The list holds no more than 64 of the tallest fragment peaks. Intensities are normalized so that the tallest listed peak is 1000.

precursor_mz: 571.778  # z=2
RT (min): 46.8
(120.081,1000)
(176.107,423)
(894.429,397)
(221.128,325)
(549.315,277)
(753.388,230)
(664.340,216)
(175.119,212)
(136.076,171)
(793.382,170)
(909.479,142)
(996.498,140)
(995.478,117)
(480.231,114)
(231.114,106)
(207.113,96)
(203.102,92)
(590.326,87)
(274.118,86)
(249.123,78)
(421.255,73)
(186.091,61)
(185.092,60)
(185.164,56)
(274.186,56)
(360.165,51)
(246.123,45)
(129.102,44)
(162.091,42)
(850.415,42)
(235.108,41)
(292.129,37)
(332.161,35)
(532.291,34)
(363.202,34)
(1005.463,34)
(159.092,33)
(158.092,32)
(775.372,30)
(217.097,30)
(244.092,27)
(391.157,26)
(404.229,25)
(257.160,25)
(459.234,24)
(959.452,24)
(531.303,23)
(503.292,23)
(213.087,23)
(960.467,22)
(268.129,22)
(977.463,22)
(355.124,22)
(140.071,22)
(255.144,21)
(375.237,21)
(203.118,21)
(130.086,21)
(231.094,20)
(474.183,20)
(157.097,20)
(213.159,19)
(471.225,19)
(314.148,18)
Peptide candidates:
1. FTTEDQFVR - near certain, 99%
Calculated mass: 1141.5404 Da; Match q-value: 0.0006
Peak labels:
175.119 → y1
274.186 → y2
421.255 → y3
549.315 → y4
664.340 → y5
793.382 → y6
894.429 → y7
995.478 → y8
249.123 → b2
158.092 → y1-NH3
257.160 → y2-NH3
404.229 → y3-NH3
531.303 → y4-H2O
532.291 → y4-NH3
775.372 → y6-H2O
977.463 → y8-H2O
231.114 → b2-H2O
332.161 → b3-H2O
221.128 → a2
185.092 → int. TT-H2O
203.102 → int. TT
244.092 → int. DQ
474.183 → int. TEDQ
120.081 → immonium F

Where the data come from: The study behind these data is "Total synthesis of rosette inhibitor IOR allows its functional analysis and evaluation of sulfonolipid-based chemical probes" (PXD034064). Digest: trypsin.